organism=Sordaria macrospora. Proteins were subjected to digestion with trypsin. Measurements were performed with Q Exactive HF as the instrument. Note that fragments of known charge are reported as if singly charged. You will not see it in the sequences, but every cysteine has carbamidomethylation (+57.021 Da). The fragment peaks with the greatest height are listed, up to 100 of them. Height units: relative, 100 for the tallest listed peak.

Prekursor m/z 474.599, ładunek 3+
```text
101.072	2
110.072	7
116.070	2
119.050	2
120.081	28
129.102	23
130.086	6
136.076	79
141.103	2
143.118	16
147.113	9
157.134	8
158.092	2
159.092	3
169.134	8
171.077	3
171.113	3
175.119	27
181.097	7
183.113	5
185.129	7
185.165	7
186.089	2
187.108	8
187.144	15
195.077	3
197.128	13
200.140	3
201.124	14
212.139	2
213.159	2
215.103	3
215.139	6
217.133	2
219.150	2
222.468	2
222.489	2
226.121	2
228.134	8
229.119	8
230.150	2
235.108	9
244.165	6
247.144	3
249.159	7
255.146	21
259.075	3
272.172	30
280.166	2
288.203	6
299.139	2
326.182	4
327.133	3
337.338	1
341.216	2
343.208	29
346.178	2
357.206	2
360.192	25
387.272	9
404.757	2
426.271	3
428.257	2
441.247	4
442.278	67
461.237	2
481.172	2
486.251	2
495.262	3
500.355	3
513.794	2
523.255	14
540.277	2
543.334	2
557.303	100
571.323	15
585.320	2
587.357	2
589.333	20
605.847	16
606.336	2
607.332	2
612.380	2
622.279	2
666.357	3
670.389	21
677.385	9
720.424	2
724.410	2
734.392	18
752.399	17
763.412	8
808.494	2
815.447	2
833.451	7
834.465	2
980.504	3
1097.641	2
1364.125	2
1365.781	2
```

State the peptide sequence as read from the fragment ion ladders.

The 3+ precursor ion, m/z 474.599, has neutral mass 1420.775 Da.

y series, read from the C-terminus, beginning at water plus a proton (19.018):
y1 175.119: +156.101 = R
y2 272.172: +97.053 = P
y3 343.208: +71.036 = A
y4 442.278: +99.070 = V
y5 557.303: +115.025 = D
y6 670.389: +113.086 = L/I
y7 833.451: +163.062 = Y
Mass difference, last y ion to MH+: 588.33 = residues left unassigned

b fragments, read from the N-terminus, starting with one proton (1.007):
b2 230.150: +229.143 = a gap consistent with K + T
b4 426.271: +196.121 = a gap consistent with P + V
b5 589.333: +163.062 = Y
b6 752.399: +163.066 = Y
b8 980.504: +228.105 = a gap consistent with D + L/I, or E + V, or M + P, or N + N

Partial sequence: [229.143][196.121]YYLDVAPR. L is written for L/I.

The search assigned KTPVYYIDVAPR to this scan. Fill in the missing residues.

KT weighs 229.143, for the gap of 229.143.
PV weighs 196.121, for the gap of 196.121.
Its calculated mass is 1420.771 Da, and the precursor gives 1420.775.

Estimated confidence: 99%
Interpreted peaks: 136.076 [imm. Y] | 143.118 [int. VA-CO] | 158.092 [y(1)-NH3] | 169.134 [int. PV-CO] | 171.113 [int. VA] | 175.119 [y(1)] | 187.108 [int. DV-CO] | 197.128 [int. PV] | 201.124 [int. ID-CO] | 212.139 [b(2)-H2O] | 215.103 [int. DV] | 229.119 [int. ID] | 230.150 [b(2)] | 255.146 [y(2)-NH3] | 272.172 [y(2)] | 299.139 [int. YY-CO] | 326.182 [y(3)-NH3] | 327.133 [int. YY] | 343.208 [y(3)] | 360.192 [int. PVY] | 426.271 [b(4)] | 442.278 [y(4)] | 461.237 [int. TPVY] | 523.255 [int. PVYY] | 540.277 [y(5)-NH3] | 557.303 [y(5)] | 571.323 [b(5)-H2O] | 589.333 [b(5)] | 670.389 [y(6)] | 734.392 [b(6)-H2O] | 752.399 [b(6)] | 815.447 [y(7)-H2O] | 833.451 [y(7)] | 980.504 [b(8)]